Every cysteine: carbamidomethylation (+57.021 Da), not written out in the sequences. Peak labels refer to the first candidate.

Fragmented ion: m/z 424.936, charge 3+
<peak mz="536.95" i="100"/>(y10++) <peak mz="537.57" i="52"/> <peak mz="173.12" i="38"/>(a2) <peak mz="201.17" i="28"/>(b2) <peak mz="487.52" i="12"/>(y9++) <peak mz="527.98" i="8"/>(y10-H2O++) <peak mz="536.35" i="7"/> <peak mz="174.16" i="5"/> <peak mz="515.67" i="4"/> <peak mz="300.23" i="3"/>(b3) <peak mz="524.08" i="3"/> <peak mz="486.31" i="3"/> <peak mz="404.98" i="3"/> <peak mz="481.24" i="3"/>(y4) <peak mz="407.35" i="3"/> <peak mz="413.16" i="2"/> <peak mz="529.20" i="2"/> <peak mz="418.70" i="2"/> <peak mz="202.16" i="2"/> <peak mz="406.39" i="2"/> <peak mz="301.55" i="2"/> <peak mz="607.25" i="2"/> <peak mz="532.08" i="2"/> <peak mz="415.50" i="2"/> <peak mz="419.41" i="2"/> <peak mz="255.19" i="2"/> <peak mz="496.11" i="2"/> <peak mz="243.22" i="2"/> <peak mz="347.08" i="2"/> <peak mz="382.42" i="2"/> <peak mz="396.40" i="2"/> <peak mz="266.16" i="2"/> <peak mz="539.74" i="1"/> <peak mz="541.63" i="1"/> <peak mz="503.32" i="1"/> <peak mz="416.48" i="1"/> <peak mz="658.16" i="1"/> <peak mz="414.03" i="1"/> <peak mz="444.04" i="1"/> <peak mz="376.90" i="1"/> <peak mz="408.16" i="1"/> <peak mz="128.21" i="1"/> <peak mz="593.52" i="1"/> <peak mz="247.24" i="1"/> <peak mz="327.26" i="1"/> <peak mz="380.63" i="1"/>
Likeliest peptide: SLVSK[Label:13C(6)]GTLVQTK[Label:13C(6)]
Conf.: 99%
Modifications: a heavy SILAC label on K5 and a heavy SILAC label on K12 | Theoretical neutral mass: 1271.7852 Da | Share of listed intensity explained: 60% | Cleavages seen: 3 of 11 | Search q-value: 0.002 | Precursor neutral mass: 1271.786 Da

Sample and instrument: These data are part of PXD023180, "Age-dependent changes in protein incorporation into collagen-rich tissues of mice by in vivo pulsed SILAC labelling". Source species: Mus musculus. The sample: treatment: pulsed SILAC heavy lysine diet. The protease used was trypsin. Fragmentation used: CID. The fragment scans are low resolution (about ±0.5 m/z).